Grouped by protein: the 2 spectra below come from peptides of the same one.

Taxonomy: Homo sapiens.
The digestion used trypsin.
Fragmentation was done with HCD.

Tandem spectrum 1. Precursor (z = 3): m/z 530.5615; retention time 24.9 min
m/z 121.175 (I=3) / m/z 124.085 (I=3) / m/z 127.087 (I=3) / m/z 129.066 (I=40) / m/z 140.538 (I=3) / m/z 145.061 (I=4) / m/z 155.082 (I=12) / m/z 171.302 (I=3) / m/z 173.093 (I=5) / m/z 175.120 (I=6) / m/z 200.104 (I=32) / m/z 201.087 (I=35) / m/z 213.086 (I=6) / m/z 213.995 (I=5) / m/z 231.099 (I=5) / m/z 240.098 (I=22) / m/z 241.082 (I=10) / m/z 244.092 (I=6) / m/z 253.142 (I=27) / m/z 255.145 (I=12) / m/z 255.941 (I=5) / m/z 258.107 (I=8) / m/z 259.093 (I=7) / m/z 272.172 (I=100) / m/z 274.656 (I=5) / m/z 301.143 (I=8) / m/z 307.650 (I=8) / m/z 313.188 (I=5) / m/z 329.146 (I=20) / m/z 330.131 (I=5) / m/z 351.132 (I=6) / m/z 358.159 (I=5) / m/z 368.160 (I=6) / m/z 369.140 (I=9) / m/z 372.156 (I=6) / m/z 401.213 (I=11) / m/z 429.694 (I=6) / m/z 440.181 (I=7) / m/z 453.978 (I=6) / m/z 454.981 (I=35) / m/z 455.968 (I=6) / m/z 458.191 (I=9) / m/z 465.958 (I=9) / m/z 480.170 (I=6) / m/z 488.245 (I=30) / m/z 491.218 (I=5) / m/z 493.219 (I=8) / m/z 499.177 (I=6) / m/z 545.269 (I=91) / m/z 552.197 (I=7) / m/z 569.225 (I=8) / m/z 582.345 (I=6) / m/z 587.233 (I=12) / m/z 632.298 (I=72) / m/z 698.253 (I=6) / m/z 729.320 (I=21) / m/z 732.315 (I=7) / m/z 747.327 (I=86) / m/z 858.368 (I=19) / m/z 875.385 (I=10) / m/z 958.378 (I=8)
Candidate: GAAEEEQQDSGSEPR - 99%
Ions assigned: b2+ = 129.066; internal SG = 145.061; internal AE-CO = 173.093; y1+ = 175.120; b3+ = 200.104; internal AE = 201.087; internal EE-CO = 231.099; internal EQ-H2O = 240.098; internal EE-H2O = 241.082; internal QD = 244.092; y2-NH3+ = 255.145; internal EQ = 258.107; internal EE = 259.093; y2+ = 272.172; y6-H2O++ = 307.650; b4+ = 329.146; internal AEE = 330.131; y3+ = 401.213; b5-H2O+ = 440.181; b5+ = 458.191; y4+ = 488.245; y9-H2O++ = 493.219; y5+ = 545.269; b6-H2O+ = 569.225; b6+ = 587.233; y6+ = 632.298; y7-H2O+ = 729.320; y7+ = 747.327; y8-NH3+ = 858.368; y8+ = 875.385; b9+ = 958.378

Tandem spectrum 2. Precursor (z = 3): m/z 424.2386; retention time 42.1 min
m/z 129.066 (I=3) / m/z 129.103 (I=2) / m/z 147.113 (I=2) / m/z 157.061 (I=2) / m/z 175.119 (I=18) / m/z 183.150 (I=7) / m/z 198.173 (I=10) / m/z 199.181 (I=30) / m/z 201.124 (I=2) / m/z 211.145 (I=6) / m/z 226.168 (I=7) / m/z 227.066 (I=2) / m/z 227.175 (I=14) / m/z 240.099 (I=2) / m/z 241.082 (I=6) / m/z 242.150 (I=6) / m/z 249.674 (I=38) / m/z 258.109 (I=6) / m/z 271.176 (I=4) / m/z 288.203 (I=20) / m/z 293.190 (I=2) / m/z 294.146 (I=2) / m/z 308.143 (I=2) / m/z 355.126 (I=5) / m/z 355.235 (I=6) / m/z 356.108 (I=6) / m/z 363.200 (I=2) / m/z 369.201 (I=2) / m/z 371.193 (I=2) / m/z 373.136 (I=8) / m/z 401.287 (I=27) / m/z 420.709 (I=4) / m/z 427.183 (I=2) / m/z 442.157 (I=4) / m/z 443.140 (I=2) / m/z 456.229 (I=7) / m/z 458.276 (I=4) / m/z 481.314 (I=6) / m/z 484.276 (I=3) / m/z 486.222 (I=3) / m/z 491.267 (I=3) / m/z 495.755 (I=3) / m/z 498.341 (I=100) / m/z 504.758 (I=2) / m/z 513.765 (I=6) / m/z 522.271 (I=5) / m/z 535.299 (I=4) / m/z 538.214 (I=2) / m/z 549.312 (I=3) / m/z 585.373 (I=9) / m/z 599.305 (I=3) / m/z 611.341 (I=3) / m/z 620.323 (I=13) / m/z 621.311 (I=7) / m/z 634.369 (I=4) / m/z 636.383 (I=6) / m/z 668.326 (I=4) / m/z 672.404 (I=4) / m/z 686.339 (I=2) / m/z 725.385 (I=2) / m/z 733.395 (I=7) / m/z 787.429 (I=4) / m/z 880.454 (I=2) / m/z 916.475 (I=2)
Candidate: LLQEDSSPLLR - 99%
Ions assigned: y1+ = 175.119; internal PL-CO = 183.150; a2+ = 199.181; internal PL = 211.145; b2+ = 227.175; internal QE-H2O = 240.099; internal LQ = 242.150; y4++ = 249.674; internal QE = 258.109; y2-NH3+ = 271.176; y2+ = 288.203; y5++ = 293.190; internal QED-H2O = 355.126; b3+ = 355.235; internal LQE = 371.193; internal QED = 373.136; y3+ = 401.287; y4-NH3+ = 481.314; b4+ = 484.276; internal LQED = 486.222; y4+ = 498.341; y9-H2O++ = 513.765; y5+ = 585.373; b5+ = 599.305; b6-H2O+ = 668.326; y6+ = 672.404; b6+ = 686.339; y7+ = 787.429; y8+ = 916.475

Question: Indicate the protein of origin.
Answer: Probable ATP-dependent RNA helicase DDX41 (DDX41, Q9UJV9).

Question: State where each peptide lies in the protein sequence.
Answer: GAAEEEQQDSGSEPR (57-71), LLQEDSSPLLR (283-293).

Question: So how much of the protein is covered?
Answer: 26 of 622 residues, which is 4%.